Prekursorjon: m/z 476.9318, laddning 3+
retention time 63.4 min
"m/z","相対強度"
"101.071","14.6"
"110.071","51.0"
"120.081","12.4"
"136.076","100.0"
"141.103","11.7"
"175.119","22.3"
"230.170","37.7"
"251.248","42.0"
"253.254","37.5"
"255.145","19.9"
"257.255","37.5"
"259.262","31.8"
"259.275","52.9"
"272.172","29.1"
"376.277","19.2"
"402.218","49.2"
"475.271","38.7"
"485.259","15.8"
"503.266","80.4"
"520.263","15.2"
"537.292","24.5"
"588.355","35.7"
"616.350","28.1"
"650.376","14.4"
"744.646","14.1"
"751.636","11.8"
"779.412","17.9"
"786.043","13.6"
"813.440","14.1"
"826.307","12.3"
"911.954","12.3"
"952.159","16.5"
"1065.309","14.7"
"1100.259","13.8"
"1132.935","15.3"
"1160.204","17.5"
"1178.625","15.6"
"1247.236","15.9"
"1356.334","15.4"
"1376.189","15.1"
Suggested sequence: [TMT6plex]-GDTIYLQHPR
Match probability: 99%
Also possible: none found
Intensity explained: 58%
Peak identities: {"imm. Y": 136.08, "b3": 503.27, "imm. H": 110.07, "b2": 402.22, "a3": 475.27, "whole tag": 230.17, "a4": 588.36, "y2": 272.17, "b4": 616.35, "y4": 537.29, "y1": 175.12, "y2-NH3": 255.15, "b5": 779.41, "b3-H2O": 485.26, "y4-NH3": 520.26, "imm. Q": 101.07, "y5": 650.38, "y6": 813.44}

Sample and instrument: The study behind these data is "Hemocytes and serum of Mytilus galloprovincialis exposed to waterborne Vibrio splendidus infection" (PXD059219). Sample species: Mytilus galloprovincialis. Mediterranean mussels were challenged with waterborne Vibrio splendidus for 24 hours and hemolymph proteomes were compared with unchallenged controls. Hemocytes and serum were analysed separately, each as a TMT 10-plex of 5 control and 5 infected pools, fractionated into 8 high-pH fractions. Conditions of this sample: run type: fraction series; material: hemocytes; tmt mix: 5 control and 5 Vibrio splendidus infected pools; fraction: high pH fraction 4. Proteins were proteolysed with trypsin. MS/MS acquired on LTQ Orbitrap Elite.